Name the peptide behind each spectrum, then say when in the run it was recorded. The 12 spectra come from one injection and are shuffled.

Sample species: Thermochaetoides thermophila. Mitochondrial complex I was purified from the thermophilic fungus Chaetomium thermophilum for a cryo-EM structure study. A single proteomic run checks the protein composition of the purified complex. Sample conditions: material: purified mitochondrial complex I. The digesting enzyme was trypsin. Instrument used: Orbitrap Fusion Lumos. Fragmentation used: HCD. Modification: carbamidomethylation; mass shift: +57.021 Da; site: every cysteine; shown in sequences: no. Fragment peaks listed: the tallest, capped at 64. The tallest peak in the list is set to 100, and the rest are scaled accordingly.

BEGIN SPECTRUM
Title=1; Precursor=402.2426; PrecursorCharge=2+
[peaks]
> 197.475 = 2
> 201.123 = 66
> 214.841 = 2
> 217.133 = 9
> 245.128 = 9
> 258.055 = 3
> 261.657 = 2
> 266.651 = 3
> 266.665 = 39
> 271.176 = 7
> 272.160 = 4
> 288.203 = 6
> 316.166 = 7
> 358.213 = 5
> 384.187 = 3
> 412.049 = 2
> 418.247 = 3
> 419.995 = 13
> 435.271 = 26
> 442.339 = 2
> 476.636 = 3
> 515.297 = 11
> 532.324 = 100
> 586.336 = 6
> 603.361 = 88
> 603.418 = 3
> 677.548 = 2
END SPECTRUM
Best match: SLAPFLR (99%)
Annotated peaks: 201.123 b2, 217.133 internal PF-CO, 245.128 internal PF, 266.665 y4²⁺, 271.176 y2-NH3, 272.160 b3, 288.203 y2, 316.166 internal APF, 358.213 internal PFL, 418.247 y3-NH3, 435.271 y3, 515.297 y4-NH3, 532.324 y4, 586.336 y5-NH3, 603.361 y5
tR = 39.3 min

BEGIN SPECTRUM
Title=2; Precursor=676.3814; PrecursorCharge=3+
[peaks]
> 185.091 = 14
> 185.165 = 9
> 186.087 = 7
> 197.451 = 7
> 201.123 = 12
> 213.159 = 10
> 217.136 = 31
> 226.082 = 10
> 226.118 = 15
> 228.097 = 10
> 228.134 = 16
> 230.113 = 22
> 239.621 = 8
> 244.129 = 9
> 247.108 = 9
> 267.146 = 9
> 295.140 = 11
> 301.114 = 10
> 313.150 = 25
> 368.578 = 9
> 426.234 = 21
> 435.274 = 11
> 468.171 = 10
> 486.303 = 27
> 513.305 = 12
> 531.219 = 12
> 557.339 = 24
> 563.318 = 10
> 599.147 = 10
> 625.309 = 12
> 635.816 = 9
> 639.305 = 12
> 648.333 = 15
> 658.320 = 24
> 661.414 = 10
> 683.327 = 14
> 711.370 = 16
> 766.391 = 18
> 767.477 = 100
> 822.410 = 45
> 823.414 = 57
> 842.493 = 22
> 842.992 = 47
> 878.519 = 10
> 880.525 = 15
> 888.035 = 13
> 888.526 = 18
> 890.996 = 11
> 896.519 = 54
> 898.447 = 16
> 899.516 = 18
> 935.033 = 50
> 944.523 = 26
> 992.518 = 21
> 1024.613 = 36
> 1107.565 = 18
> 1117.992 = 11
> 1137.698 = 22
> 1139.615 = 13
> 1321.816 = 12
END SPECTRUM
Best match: SAANSQFALLKEPIAPLTR (99%)
Annotated peaks: 230.113 b3, 486.303 y4, 557.339 y5, 661.414 y12²⁺, 767.477 y7, 842.493 y15²⁺, 890.996 y16-NH3²⁺, 896.519 y8, 899.516 y16²⁺, 935.033 y17²⁺, 1024.613 y9, 1137.698 y10, 1321.816 y12
tR = 42.5 min

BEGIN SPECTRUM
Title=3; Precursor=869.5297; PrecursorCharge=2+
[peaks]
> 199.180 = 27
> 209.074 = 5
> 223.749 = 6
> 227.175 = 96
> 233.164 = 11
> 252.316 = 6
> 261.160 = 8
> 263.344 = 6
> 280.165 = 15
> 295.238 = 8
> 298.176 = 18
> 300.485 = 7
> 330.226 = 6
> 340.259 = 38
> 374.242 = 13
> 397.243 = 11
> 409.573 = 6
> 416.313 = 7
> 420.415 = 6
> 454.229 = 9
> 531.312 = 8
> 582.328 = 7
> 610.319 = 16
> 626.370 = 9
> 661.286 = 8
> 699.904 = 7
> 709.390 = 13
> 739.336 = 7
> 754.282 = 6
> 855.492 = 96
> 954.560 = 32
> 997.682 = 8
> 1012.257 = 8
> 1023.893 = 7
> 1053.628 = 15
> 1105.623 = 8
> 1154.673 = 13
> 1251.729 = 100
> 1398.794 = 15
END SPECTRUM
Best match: ILIFPTVVPNIEGVVK (99%)
Annotated peaks: 199.180 a2, 227.175 b2, 233.164 internal IF-CO, 261.160 internal IF, 280.165 internal PTV-H2O, 298.176 internal PTV, 340.259 b3, 374.242 internal LIF, 397.243 internal PTVV, 454.229 internal PNIE, 531.312 y5, 610.319 internal PNIEGV, 626.370 y12²⁺, 699.904 y13²⁺, 855.492 y8, 954.560 y9, 1053.628 y10, 1154.673 y11, 1251.729 y12, 1398.794 y13
tR = 54.2 min

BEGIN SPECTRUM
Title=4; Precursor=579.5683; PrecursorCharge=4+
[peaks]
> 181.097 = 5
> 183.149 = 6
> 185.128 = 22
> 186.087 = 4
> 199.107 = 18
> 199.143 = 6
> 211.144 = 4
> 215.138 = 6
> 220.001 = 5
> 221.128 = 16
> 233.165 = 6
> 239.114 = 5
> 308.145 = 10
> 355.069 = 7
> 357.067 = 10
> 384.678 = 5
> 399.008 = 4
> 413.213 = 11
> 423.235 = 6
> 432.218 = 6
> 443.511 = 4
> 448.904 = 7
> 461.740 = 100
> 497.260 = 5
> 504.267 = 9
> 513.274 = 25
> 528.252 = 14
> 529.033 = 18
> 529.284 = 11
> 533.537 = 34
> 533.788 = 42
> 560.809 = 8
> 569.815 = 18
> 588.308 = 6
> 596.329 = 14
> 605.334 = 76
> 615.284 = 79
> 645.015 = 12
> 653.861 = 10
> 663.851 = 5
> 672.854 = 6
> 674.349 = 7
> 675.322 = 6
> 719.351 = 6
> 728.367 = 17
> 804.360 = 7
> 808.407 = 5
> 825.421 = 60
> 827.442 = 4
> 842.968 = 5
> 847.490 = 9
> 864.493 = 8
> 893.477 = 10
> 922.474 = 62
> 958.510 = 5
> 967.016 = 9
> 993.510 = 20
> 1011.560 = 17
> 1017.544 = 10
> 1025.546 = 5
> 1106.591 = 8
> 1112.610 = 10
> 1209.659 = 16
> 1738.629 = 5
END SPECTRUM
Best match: ALPTFTNILHTLAPPISSHER (99%)
Annotated peaks: 181.097 internal PT-H2O, 183.149 internal LP-CO, 185.128 b2, 199.107 internal PT, 211.144 internal LP, 215.138 internal TL, 239.114 internal HT, 308.145 y5²⁺, 413.213 y7²⁺, 423.235 internal HTLA, 448.904 y12³⁺, 461.740 y8²⁺, 497.260 y9²⁺, 528.252 y4, 533.537 y19⁴⁺, 533.788 y19⁴⁺ M+1, 596.329 b11-H2O²⁺, 605.334 b11²⁺, 615.284 y5, 645.015 y17³⁺, 663.851 y12-H2O²⁺, 672.854 y12²⁺, 674.349 internal PTFTNI, 728.367 y6, 825.421 y7, 893.477 y16²⁺, 922.474 y8, 958.510 y17-NH3²⁺, 967.016 y17²⁺, 993.510 y9, 1017.544 y18²⁺, 1106.591 y10, 1209.659 b11
tR = 47.8 min

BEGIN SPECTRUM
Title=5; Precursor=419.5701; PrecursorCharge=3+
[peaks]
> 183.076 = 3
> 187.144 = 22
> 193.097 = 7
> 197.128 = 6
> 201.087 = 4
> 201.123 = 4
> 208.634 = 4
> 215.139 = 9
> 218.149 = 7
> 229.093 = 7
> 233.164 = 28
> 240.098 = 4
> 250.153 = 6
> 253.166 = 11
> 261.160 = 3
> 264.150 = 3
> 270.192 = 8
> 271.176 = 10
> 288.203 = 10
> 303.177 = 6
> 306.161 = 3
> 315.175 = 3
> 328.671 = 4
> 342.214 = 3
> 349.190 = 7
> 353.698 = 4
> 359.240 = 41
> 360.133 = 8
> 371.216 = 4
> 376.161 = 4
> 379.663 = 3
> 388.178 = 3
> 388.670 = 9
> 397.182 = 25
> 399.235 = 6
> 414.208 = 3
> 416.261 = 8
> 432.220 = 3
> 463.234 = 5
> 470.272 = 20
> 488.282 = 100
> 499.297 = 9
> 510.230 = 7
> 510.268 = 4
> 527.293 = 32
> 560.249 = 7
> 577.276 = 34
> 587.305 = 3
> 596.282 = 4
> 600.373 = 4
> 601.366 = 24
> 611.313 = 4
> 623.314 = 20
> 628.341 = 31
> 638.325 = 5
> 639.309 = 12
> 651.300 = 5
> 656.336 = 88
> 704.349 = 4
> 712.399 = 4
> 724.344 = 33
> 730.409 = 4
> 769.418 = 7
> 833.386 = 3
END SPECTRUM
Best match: LREQEIEALR (99%)
Annotated peaks: 183.076 internal EA-H2O, 201.087 internal EA, 253.166 b2-NH3, 264.150 b4²⁺, 270.192 b2, 271.176 y2-NH3, 288.203 y2, 328.671 b5²⁺, 342.214 y3-NH3, 359.240 y3, 399.235 b3, 414.208 internal REQ, 470.272 y4-H2O, 488.282 y4, 499.297 a4, 510.268 b4-NH3, 527.293 b4, 601.366 y5, 628.341 a5, 638.325 b5-H2O, 639.309 b5-NH3, 656.336 b5, 712.399 y6-H2O, 730.409 y6, 769.418 b6
tR = 29.0 min

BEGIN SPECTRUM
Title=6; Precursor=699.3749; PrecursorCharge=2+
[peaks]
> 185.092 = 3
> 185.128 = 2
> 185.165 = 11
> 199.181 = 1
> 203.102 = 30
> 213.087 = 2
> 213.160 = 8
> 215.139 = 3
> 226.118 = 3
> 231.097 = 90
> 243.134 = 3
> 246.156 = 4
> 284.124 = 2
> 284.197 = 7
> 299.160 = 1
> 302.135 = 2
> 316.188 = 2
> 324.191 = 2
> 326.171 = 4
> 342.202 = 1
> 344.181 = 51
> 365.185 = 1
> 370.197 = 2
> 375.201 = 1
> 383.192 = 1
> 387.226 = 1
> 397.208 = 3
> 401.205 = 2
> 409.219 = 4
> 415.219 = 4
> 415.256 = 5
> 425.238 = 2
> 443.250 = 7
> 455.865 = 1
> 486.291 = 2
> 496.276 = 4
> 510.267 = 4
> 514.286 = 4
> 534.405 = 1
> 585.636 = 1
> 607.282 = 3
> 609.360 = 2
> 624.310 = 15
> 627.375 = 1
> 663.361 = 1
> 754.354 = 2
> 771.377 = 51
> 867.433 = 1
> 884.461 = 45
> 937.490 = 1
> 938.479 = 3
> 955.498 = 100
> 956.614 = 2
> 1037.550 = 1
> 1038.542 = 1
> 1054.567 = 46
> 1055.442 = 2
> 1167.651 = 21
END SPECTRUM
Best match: TELVALFNTYAR (99%)
Annotated peaks: 185.128 internal AL, 185.165 internal LV-CO, 203.102 a2, 213.087 b2-H2O, 213.160 internal LV, 215.139 internal EL-CO, 231.097 b2, 243.134 internal EL, 246.156 y2, 284.197 internal LVA, 316.188 a3, 324.191 internal ELV-H2O, 326.171 b3-H2O, 342.202 internal ELV, 344.181 b3, 375.201 internal LFN, 409.219 y3, 415.256 a4, 425.238 b4-H2O, 443.250 b4, 486.291 a5, 496.276 b5-H2O, 510.267 y4, 514.286 b5, 607.282 y5-NH3, 609.360 b6-H2O, 624.310 y5, 627.375 b6, 754.354 y6-NH3, 771.377 y6, 867.433 y7-NH3, 884.461 y7, 937.490 y8-H2O, 938.479 y8-NH3, 955.498 y8, 1037.550 y9-NH3, 1054.567 y9, 1167.651 y10
tR = 46.5 min

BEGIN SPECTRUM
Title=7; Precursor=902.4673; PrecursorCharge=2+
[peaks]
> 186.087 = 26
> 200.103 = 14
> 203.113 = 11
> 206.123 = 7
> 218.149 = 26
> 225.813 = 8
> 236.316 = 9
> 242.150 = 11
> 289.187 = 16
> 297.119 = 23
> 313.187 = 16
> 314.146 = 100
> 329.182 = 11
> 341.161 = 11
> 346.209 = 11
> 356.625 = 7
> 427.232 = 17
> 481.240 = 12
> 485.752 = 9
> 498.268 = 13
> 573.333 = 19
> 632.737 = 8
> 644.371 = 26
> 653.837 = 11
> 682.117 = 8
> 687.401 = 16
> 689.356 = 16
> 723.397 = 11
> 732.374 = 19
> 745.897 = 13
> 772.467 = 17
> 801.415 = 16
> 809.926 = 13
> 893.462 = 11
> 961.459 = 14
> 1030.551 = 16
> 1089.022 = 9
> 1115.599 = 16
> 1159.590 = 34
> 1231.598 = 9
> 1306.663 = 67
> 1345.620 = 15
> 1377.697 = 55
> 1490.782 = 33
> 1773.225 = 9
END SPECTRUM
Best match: NAQLAFEEEKANIQAK (99%)
Annotated peaks: 186.087 b2, 200.103 internal AQ, 218.149 y2, 242.150 internal QL, 297.119 b3-NH3, 313.187 internal AQL, 314.146 b3, 329.182 y3-NH3, 346.209 y3, 427.232 b4, 481.240 b5-NH3, 498.268 b5, 573.333 y5, 644.371 y6, 653.837 y11²⁺, 689.356 y12²⁺, 745.897 y13²⁺, 772.467 y7, 801.415 y14-NH3²⁺, 809.926 y14²⁺, 893.462 prec-H2O²⁺, 1030.551 y9, 1159.590 y10, 1231.598 b11, 1306.663 y11, 1345.620 b12, 1377.697 y12, 1490.782 y13
tR = 31.2 min

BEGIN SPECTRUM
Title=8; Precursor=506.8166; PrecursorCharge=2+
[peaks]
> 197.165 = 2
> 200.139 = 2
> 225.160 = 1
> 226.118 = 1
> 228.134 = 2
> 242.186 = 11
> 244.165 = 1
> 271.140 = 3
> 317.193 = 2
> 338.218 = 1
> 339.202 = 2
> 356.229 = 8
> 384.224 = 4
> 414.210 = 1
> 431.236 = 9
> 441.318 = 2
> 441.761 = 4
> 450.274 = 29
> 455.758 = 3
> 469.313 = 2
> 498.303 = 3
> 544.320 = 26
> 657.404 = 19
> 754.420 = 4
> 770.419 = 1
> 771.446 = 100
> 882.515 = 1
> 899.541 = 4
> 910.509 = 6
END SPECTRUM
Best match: IKNILNAAR (99%)
Annotated peaks: 200.139 internal NI-CO, 225.160 b2-NH3, 228.134 internal NI, 242.186 b2, 317.193 y3, 338.218 b3-H2O, 339.202 b3-NH3, 356.229 b3, 414.210 y4-NH3, 431.236 y4, 441.318 a4, 441.761 y8-NH3²⁺, 450.274 y8²⁺, 469.313 b4, 498.303 prec-NH3²⁺, 544.320 y5, 657.404 y6, 754.420 y7-NH3, 771.446 y7, 882.515 y8-NH3, 899.541 y8
tR = 27.7 min

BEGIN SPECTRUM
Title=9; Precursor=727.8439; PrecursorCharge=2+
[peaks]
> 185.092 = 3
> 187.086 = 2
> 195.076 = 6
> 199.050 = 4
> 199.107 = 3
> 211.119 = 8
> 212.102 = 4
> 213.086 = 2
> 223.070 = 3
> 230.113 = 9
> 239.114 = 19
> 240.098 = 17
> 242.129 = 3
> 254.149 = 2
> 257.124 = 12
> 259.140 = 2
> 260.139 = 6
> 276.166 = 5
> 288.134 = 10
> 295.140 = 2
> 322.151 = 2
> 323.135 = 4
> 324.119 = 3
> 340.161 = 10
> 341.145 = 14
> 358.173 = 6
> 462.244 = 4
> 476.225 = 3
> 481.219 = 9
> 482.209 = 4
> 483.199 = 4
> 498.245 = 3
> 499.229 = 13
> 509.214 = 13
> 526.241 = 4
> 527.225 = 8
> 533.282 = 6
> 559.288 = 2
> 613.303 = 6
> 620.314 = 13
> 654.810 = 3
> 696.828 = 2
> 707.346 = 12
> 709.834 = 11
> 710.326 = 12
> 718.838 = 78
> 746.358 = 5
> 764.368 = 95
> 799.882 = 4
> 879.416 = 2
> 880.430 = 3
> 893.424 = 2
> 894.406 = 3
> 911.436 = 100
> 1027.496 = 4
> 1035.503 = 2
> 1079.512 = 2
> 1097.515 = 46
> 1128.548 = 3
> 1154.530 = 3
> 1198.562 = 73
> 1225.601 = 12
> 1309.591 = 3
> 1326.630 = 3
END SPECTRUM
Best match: QQTWFGSSAWTR (99%)
Annotated peaks: 212.102 internal QT-H2O, 230.113 internal QT, 239.114 b2-H2O, 240.098 b2-NH3, 257.124 b2, 259.140 y2-NH3, 260.139 internal TW-CO, 276.166 y2, 288.134 internal TW, 340.161 b3-H2O, 341.145 b3-NH3, 358.173 b3, 462.244 y3, 526.241 b4-H2O, 527.225 b4-NH3, 533.282 y4, 620.314 y5, 654.810 y11-H2O²⁺, 707.346 y6, 718.838 prec-H2O²⁺, 746.358 y7-H2O, 764.368 y7, 893.424 y8-H2O, 894.406 y8-NH3, 911.436 y8, 1079.512 y9-H2O, 1097.515 y9, 1198.562 y10, 1309.591 y11-NH3, 1326.630 y11
tR = 40.5 min

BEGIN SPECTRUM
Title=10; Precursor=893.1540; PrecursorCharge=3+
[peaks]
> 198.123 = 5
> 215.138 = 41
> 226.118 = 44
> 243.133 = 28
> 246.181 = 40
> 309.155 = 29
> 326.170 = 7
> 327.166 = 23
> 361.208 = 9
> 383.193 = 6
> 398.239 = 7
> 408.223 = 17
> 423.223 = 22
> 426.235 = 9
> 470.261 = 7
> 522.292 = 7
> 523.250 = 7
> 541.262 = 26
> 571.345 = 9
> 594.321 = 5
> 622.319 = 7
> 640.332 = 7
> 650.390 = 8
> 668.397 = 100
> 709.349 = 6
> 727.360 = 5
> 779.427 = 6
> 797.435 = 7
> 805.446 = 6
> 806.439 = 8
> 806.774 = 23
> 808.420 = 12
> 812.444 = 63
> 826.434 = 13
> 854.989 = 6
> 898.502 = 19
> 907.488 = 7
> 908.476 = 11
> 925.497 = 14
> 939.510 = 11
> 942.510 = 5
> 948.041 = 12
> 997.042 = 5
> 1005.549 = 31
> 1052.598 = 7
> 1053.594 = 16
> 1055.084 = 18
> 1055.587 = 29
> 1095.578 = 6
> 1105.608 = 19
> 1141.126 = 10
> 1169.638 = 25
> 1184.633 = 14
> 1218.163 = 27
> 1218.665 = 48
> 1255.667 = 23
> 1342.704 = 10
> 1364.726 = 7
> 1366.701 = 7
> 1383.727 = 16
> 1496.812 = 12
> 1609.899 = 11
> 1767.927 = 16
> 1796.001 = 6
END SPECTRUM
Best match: IEPGATVDVSVLLQAMKQEPPLDVK (99%)
Annotated peaks: 215.138 a2, 226.118 internal PGA, 243.133 b2, 246.181 y2, 326.170 internal PLD, 327.166 internal PGAT, 361.208 y3, 423.223 internal PPLD, 426.235 internal PGATV, 522.292 internal PPLDV, 541.262 internal PGATVD, 571.345 y5, 650.390 y6-H2O, 668.397 y6, 779.427 y7-H2O, 797.435 y7, 805.446 y14²⁺, 812.444 y23³⁺, 854.989 y15²⁺, 898.502 y16²⁺, 907.488 y8-H2O, 908.476 y8-NH3, 925.497 y8, 948.041 y17²⁺, 997.042 y18-NH3²⁺, 1053.594 y9, 1055.084 y19²⁺, 1055.587 y19²⁺ M+1, 1105.608 y20²⁺, 1141.126 y21²⁺, 1169.638 y22²⁺, 1184.633 y10, 1218.163 y23²⁺, 1218.665 y23²⁺ M+1, 1255.667 y11, 1366.701 y12-NH3, 1383.727 y12, 1496.812 y13, 1609.899 y14, 1796.001 y16
tR = 51.8 min

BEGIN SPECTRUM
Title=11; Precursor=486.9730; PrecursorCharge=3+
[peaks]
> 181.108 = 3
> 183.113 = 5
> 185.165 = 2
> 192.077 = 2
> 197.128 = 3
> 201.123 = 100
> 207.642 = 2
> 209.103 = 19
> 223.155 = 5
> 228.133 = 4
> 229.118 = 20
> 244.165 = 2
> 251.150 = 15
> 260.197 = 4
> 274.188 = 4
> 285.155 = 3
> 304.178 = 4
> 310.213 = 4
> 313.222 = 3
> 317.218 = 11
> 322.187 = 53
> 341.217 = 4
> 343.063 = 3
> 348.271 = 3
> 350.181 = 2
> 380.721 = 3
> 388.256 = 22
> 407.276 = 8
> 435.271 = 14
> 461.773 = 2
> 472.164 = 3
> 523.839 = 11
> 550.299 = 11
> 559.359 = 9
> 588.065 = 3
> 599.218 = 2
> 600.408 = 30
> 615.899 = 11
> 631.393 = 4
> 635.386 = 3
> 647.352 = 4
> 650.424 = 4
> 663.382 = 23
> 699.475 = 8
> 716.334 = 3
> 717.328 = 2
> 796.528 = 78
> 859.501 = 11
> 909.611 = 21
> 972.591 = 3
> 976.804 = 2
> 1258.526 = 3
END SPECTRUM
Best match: DLIAHLPVLVAGLK (99%)
Annotated peaks: 181.108 internal AH-CO, 197.128 internal PV, 201.123 a2, 209.103 internal AH, 223.155 internal HL-CO, 228.133 internal VAG, 229.118 b2, 244.165 y5²⁺, 251.150 internal HL, 260.197 y2, 310.213 internal LPV, 317.218 y3, 322.187 internal IAH, 341.217 internal LVAG, 380.721 b7²⁺, 388.256 y4, 435.271 internal LIAH, 523.839 y10²⁺, 550.299 b5, 559.359 y11²⁺, 600.408 y6, 615.899 y12²⁺, 635.386 a6, 663.382 b6, 699.475 y7, 796.528 y8, 859.501 b8, 909.611 y9, 972.591 b9
tR = 49.4 min

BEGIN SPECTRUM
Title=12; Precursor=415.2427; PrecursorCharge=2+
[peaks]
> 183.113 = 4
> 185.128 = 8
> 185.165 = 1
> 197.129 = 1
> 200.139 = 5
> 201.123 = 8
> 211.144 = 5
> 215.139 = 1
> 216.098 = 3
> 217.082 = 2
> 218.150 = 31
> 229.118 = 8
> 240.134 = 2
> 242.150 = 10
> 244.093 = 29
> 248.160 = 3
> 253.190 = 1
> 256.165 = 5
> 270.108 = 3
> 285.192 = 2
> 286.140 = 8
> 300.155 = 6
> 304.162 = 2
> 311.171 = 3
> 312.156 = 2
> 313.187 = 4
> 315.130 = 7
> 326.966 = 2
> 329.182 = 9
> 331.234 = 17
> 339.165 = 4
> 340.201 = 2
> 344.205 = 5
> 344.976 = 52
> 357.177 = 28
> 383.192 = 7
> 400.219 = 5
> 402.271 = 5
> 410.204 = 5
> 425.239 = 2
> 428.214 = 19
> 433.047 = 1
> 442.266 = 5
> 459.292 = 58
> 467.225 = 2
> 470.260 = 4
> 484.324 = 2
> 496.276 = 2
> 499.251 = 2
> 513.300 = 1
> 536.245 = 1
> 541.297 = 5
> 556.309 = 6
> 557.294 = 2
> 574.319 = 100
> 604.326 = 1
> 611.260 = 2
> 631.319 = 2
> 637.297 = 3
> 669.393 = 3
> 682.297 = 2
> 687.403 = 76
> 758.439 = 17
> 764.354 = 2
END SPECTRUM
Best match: AALDGALAK (99%)
Annotated peaks: 185.128 internal AL, 200.139 y2-H2O, 201.123 y2-NH3, 218.150 y2, 229.118 internal LD, 242.150 internal GAL, 244.093 internal DGA, 256.165 b3, 286.140 internal LDG, 300.155 internal ALD, 313.187 internal GALA, 331.234 y3, 344.205 y7²⁺, 357.177 internal ALDG, 400.219 a5, 402.271 y4, 410.204 b5-H2O, 428.214 b5, 442.266 y5-NH3, 459.292 y5, 499.251 b6, 556.309 y6-H2O, 557.294 y6-NH3, 574.319 y6, 669.393 y7-H2O, 687.403 y7, 758.439 y8
tR = 28.7 min